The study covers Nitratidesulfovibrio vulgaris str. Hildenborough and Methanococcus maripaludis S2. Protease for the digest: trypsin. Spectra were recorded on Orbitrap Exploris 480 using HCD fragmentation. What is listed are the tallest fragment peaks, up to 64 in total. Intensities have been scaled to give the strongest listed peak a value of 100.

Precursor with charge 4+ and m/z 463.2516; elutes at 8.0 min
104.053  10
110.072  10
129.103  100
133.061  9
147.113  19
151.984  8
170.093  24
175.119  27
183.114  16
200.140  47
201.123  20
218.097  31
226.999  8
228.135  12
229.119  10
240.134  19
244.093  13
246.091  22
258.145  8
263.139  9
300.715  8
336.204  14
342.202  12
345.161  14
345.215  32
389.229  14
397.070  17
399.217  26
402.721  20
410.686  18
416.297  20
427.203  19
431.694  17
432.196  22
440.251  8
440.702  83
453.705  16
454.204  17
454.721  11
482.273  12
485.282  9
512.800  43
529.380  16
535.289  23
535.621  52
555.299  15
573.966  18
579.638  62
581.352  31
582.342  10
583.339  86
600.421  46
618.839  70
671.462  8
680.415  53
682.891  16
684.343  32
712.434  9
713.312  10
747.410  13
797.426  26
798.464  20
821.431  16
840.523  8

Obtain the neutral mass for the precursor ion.
First m/z − 1.00728, then × 4: 1848.977 Da.

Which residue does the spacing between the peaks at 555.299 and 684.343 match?
Difference 129.044, in line with glutamate (E) (residue mass 129.043).

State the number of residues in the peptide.
15 residues long.

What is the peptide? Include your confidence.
{"LDQEKPDVKIEKHDR": 0.99}

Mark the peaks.
175.119,y1 +R
427.203,y3 +HD
555.299,y4 +K
684.343,y5 +E
797.426,y6 +I
399.217,y6^2
512.800,y8^2 +VK
342.202,y8^3
618.839,y10^2 +PD
682.891,y11^2 +K
747.410,y12^2 +E
579.638,y14^3 +DQ
229.119,b2 +LD
454.721,b8-NH3^2
201.123,a2
440.251,internal KPDV
110.072,imm. H

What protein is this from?
GTP1/OBG family:ATP/GTP-binding site motif A (P-loop):TGS domain:Small GTP-binding protein domain (MMP1443, Q6LXA9, Methanococcus maripaludis), residues 174 to 188.